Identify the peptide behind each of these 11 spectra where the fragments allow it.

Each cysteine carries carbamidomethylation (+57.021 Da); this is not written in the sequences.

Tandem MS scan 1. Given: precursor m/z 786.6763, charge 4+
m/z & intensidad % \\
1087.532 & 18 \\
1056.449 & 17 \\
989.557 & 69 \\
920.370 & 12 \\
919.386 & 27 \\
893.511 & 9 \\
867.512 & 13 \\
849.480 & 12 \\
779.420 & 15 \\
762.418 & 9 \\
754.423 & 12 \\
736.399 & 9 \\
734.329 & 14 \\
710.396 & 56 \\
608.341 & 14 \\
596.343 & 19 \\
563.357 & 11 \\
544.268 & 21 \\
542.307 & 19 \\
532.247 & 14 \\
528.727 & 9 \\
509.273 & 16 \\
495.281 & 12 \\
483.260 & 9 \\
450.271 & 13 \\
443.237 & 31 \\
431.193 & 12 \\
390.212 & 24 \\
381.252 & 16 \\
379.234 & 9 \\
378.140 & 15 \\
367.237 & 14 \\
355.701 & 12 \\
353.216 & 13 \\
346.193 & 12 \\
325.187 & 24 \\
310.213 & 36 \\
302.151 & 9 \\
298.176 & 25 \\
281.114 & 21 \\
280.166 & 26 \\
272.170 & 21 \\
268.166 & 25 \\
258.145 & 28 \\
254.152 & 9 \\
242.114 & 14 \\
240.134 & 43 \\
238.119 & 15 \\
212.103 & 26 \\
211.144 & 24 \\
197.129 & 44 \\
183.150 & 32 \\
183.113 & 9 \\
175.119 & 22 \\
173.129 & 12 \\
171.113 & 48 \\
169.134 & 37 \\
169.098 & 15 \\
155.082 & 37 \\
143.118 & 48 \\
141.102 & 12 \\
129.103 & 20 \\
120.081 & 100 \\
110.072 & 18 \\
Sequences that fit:
  VATPNISALPLSPGSPGIVTAIPLS[+79.9663]PAVGNPR - 90%
Chemical formula: C138H232N37O44P; Taxon: Neurospora crassa; Residues whose order the peaks leave open: V1-A2, T3-N5, S7-A8, L9-I18, V19-I22, P23-S25, P26-A27, G29-N30
Ion assignments: 143.118 a2, 171.113 b2, 175.119 y1, 242.114 SPG internal, 254.152 b3-H2O, 268.166 PGI internal, 272.170 y2, 280.166 PLS-H2O internal, 298.176 PLS internal, 325.187 PNI internal, 355.701 y7++, 367.237 PGIV internal, 390.212 y8-H3PO4++, 443.237 y4, 483.260 b5, 495.281 y10-H3PO4++, 509.273 PGSPGI internal, 542.307 y5, 544.268 y10++, 596.343 b6, 710.396 y7, 736.399 y14++, 754.423 b8, 779.420 y8-H3PO4, 849.480 b9-H2O, 989.557 y10-H3PO4, 1087.532 y10

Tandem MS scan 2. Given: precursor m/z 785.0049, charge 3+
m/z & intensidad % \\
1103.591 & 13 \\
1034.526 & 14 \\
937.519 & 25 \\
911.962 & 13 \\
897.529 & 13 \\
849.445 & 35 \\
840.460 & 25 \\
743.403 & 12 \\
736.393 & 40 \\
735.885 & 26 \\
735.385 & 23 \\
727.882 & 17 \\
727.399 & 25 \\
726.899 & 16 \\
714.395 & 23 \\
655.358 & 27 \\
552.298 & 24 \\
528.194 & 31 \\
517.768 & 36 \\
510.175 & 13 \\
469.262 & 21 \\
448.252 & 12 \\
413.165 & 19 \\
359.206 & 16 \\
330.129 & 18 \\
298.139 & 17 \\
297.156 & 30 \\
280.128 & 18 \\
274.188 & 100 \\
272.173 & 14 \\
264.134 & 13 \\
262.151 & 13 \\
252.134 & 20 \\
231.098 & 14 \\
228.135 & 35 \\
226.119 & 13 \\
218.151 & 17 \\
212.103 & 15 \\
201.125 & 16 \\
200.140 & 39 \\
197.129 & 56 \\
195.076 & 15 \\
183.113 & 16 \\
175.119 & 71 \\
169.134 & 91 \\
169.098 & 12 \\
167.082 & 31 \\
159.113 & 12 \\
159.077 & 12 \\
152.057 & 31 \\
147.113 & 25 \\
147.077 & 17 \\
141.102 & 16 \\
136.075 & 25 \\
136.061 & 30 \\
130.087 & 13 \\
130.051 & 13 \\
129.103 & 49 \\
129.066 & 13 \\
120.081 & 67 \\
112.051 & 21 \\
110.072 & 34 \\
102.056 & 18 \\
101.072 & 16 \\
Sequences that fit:
  [-17.0265]-QSVDDFEGYGAPS[+79.9663]PPPKEDVR - 90%
Chemical formula: C100H146N25O39P; Taxon: Neurospora crassa; Residues whose order the peaks leave open: Q1-V3, F6-S13, P16-D19
Ion assignments: 101.072 immonium Q, 102.056 immonium E, 120.081 immonium F, 136.075 immonium Y, 175.119 y1, 226.119 GAP internal, 274.188 y2, 280.128 b3-H2O, 298.139 b3, 330.129 VDD internal, 413.165 b4, 469.262 y8++, 510.175 b5-H2O, 528.194 b5, 552.298 y10-H3PO4++, 743.403 y6, 840.460 y7, 937.519 y8, 1103.591 y10-H3PO4

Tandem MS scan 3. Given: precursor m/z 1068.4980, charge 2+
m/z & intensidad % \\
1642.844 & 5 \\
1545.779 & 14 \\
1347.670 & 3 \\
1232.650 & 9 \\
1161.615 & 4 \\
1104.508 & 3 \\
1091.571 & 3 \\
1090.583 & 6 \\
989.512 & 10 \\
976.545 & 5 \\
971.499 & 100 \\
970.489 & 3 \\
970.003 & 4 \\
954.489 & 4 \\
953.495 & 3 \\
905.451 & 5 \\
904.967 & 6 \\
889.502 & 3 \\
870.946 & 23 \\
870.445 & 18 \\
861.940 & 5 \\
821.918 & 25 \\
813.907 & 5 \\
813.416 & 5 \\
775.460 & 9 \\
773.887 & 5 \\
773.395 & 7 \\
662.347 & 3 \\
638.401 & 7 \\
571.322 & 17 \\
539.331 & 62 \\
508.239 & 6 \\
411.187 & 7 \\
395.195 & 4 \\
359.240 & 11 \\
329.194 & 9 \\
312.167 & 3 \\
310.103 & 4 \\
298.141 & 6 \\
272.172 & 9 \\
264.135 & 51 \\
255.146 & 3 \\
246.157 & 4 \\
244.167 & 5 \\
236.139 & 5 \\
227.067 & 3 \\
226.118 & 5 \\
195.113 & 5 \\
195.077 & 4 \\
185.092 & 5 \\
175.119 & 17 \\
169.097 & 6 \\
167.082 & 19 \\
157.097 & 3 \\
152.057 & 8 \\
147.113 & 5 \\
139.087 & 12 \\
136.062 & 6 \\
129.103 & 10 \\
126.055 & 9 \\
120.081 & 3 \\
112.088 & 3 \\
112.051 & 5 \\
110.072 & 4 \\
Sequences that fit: not identified

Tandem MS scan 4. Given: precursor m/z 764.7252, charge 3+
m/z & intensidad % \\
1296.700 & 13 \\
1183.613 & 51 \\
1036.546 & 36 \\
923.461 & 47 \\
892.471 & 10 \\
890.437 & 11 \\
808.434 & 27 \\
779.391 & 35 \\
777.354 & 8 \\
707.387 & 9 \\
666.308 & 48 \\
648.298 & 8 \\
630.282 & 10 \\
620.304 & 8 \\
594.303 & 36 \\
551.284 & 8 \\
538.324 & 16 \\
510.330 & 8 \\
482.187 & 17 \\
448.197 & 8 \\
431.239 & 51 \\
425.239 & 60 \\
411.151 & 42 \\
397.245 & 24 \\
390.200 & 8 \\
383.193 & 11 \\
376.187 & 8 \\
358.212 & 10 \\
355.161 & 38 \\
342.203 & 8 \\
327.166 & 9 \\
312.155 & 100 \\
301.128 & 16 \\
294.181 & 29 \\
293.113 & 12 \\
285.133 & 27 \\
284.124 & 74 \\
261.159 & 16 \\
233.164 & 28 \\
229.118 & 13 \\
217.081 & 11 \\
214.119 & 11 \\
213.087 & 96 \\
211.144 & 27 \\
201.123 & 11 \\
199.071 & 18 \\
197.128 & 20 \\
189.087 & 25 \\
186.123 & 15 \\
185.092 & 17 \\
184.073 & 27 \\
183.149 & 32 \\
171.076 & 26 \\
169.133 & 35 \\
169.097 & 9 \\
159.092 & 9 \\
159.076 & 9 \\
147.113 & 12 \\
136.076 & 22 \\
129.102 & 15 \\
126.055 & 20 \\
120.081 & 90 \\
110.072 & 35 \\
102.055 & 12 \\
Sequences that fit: no reliable match

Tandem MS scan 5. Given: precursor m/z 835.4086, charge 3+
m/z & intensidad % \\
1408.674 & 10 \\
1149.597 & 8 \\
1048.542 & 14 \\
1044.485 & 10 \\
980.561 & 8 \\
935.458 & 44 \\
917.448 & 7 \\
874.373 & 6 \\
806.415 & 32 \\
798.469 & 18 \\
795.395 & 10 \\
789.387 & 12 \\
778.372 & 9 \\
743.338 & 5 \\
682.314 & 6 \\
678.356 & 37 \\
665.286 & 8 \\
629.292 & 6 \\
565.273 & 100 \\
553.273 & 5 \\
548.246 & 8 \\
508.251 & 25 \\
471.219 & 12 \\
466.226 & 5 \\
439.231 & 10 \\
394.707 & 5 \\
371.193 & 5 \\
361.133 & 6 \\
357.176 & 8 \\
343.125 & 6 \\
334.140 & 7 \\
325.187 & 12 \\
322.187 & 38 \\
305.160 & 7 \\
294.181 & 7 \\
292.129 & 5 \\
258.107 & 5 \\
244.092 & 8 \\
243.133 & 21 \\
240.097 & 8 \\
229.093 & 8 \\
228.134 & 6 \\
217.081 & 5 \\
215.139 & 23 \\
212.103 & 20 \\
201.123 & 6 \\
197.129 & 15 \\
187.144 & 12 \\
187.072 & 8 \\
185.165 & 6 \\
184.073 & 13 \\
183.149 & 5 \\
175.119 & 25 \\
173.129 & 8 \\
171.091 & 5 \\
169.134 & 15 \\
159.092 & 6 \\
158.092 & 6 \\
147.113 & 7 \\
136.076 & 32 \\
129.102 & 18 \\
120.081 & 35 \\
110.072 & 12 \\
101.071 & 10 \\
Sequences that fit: unknown

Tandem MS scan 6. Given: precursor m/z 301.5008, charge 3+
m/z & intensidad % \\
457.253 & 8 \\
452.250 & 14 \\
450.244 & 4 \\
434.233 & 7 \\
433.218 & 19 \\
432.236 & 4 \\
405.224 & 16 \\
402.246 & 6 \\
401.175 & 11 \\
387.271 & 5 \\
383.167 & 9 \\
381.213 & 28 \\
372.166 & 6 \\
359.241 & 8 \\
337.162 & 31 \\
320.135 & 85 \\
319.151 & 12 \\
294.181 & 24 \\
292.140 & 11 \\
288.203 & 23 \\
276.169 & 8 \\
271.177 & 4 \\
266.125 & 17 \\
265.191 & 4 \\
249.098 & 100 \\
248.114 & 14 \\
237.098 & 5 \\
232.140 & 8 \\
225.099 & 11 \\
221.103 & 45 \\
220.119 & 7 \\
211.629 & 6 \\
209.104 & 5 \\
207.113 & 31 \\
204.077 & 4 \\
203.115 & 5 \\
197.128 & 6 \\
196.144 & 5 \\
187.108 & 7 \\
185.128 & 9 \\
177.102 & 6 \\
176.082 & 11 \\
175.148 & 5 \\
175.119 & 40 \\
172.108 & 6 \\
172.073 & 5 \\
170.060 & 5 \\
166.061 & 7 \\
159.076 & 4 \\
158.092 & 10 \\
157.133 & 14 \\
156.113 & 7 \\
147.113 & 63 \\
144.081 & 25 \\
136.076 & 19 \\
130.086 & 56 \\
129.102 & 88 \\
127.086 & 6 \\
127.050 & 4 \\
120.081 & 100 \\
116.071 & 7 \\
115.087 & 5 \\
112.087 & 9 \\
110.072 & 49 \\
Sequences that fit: none found

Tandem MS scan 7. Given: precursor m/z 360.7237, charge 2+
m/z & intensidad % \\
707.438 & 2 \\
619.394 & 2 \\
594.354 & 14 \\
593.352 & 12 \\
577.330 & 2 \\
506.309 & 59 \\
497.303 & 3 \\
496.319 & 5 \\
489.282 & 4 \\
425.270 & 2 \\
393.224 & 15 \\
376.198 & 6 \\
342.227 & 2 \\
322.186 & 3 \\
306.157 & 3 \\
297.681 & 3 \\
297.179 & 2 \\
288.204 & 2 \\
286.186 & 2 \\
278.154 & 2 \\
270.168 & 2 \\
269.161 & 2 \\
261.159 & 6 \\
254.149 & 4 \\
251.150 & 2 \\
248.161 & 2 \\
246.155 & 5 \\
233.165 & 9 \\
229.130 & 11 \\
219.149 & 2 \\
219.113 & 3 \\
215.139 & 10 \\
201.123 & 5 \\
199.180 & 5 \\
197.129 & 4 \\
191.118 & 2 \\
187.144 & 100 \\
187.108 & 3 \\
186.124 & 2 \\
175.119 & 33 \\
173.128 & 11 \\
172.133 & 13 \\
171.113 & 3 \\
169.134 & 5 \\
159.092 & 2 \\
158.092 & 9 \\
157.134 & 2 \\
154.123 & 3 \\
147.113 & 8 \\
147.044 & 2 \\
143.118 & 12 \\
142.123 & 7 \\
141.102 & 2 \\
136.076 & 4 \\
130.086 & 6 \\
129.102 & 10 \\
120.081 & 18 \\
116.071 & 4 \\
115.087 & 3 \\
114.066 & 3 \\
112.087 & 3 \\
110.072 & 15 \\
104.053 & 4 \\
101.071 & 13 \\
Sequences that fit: unidentified

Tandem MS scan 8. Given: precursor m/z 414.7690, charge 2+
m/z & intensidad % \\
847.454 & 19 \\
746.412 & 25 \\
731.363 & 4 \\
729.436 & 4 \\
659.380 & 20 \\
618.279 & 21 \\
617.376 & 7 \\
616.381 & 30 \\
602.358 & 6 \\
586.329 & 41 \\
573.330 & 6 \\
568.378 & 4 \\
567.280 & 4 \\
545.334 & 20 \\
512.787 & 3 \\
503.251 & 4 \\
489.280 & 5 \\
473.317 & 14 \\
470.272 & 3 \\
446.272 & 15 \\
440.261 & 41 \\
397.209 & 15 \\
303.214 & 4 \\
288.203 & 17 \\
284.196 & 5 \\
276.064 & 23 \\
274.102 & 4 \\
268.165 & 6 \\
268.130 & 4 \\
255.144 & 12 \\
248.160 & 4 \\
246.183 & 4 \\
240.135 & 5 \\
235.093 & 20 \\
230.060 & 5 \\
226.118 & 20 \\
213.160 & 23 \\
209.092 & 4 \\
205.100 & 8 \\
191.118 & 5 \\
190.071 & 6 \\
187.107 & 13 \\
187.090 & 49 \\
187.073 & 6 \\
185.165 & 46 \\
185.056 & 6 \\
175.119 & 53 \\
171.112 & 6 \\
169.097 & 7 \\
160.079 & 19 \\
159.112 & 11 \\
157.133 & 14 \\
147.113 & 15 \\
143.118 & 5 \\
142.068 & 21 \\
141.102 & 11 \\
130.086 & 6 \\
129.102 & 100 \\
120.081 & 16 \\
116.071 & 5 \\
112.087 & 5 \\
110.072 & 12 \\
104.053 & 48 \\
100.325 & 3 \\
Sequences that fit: no confident match

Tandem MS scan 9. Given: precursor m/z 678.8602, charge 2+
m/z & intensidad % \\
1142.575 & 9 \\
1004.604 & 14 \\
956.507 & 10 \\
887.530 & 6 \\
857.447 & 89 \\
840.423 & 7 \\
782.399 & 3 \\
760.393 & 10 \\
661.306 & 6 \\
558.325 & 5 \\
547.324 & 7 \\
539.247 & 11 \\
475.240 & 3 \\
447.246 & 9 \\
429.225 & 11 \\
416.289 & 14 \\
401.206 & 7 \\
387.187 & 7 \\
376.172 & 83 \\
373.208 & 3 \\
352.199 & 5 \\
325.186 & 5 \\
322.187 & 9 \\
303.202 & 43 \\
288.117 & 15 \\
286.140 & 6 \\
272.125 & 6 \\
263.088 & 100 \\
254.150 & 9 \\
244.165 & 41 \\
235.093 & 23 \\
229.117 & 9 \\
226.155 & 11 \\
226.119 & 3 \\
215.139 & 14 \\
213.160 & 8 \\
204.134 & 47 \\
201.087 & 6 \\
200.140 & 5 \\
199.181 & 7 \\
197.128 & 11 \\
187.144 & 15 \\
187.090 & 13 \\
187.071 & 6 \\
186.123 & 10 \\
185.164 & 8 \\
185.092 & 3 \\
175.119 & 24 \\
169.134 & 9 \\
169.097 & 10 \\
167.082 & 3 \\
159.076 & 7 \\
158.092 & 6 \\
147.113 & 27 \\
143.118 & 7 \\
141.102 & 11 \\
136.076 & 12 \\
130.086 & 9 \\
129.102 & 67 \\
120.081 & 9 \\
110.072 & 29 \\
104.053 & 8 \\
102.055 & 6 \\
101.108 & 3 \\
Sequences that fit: no peptide assigned

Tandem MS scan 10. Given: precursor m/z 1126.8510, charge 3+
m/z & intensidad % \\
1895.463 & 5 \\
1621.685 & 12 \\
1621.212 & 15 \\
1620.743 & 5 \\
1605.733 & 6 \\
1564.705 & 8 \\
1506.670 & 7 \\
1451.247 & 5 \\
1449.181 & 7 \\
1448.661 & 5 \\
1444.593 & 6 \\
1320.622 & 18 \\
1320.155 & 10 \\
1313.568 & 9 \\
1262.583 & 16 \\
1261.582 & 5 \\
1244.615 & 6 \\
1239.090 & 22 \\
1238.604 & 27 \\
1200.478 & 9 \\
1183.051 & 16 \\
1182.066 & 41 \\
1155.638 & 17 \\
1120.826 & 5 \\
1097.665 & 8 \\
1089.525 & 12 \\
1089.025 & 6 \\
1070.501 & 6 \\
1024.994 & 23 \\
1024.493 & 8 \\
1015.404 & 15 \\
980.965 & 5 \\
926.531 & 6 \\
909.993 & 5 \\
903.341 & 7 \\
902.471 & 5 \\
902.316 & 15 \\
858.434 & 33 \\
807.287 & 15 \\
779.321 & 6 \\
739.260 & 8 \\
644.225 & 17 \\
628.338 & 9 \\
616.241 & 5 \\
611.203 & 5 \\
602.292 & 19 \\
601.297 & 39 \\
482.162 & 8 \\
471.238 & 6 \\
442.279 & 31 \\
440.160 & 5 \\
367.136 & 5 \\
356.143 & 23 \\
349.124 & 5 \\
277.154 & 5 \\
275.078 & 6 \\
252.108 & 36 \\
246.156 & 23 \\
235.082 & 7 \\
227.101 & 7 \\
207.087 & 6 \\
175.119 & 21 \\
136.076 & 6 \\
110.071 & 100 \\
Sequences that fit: unidentified

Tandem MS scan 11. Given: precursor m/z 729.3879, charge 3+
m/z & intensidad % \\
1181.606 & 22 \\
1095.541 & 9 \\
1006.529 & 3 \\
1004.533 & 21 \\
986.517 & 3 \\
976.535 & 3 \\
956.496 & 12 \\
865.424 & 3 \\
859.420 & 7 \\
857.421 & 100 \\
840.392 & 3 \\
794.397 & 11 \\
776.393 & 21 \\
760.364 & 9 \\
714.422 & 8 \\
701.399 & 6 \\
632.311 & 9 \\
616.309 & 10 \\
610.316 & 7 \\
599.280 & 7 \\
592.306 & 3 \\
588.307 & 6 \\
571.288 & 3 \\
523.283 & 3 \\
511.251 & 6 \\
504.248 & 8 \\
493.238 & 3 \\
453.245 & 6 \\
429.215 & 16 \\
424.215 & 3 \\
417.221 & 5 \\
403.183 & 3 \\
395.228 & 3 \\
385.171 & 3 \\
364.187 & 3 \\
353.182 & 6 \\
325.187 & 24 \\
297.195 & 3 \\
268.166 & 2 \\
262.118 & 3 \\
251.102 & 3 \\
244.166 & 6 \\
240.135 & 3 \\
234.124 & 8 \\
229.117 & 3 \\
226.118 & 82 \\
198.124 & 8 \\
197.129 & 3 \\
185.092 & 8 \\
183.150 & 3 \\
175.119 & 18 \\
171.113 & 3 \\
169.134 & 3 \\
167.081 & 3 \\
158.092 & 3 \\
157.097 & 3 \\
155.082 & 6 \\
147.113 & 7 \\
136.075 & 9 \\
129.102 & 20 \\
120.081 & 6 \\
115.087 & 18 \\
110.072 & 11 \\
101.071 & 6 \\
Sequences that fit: no confident match

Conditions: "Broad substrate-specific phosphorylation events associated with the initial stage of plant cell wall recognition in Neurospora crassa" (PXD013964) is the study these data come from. Sampled organism(s): Neurospora crassa. Digestion was done with trypsin. MS instrument: Q Exactive.